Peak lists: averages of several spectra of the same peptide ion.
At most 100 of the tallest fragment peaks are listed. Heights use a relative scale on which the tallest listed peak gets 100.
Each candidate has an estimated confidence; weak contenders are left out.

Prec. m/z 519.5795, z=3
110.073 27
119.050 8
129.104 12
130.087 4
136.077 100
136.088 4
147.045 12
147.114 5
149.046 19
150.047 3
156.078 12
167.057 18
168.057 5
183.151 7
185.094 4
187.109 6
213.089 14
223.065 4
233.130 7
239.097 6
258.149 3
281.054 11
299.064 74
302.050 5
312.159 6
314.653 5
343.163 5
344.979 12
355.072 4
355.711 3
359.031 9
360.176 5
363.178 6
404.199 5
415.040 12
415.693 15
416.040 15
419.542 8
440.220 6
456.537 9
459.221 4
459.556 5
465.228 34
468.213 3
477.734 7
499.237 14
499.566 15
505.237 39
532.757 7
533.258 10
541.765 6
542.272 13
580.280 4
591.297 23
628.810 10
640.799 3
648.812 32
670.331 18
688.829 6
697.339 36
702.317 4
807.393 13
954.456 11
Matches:
- YPDVQFHQTREH [near certain, 99%]
Molecular formula: C69H97N21O21
Theoretical neutral mass: 1555.7168 Da
Backbone bonds with an ion: 9 of 11
From protein: Peptide chain release factor RF3 (prfC, P0A7I4)
Position in protein: 518-529
Interpreted peaks: 110.073 = imm(H) | 136.077 = imm(Y) | 156.078 = y1 | 185.094 = PD-CO internal | 213.089 = PD internal | 233.130 = a2 | 312.159 = PDV internal | 343.163 = DVQ internal | 404.199 = y6++ | 440.220 = PDVQ internal | 465.228 = y11+++ | 477.734 = y7++ | 499.237 = b8-H2O++ | 532.757 = y8-H2O++ | 541.765 = y8++ | 542.272 = y4 | 591.297 = y9++ | 648.812 = y10++ | 670.331 = y5 | 688.829 = y11-NH3++ | 697.339 = y11++ | 807.393 = y6 | 954.456 = y7

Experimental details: The biological material was derived from Escherichia coli. The experiment used HCD for fragmentation.